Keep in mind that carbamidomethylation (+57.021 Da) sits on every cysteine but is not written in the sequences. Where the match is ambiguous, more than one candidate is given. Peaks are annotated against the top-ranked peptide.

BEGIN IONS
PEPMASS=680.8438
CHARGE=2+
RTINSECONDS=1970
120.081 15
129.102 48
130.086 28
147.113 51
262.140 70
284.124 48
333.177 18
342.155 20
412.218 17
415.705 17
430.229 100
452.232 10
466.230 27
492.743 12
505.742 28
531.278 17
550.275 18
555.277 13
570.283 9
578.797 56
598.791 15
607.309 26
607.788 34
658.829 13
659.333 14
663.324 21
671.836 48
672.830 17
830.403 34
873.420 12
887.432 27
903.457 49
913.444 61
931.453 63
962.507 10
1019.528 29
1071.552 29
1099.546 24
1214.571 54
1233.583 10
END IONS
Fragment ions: 120.081 imm(F); 129.102 y1-H2O; 130.086 y1-NH3; 147.113 y1; 262.140 y2; 284.124 int. PAD; 333.177 y3; 342.155 b3; 412.218 y4-H2O; 415.705 b7^2; 430.229 y4; 466.230 b8^2; 531.278 y5; 550.275 b10^2; 555.277 b5; 570.283 y10-NH3^2; 578.797 y10^2; 607.309 y11^2; 607.788 b11^2; 659.333 y6; 671.836 p-H2O^2; 830.403 b7; 903.457 a8; 913.444 b8-H2O; 931.453 b8; 962.507 y8; 1019.528 y9; 1071.552 a10; 1099.546 b10; 1214.571 b11
Best match: FGHGRFQTPADK - 99%
Elemental formula: C61H89N19O17
Share of listed intensity explained: 86%
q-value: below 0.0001
Measured neutral mass: 1359.673 Da

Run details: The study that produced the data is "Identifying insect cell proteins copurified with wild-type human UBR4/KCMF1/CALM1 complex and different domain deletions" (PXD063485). Sampled organism(s): Trichoplusia ni. Sample details: strain: High Five cells; material: purified recombinant human UBR4/KCMF1/CALM1 complex with copurified insect proteins; extract: HisTrap affinity and size-exclusion purification. Digestion of the proteins employed trypsin. The fragmentation method was HCD, and the measurements were made on Orbitrap Exploris 480.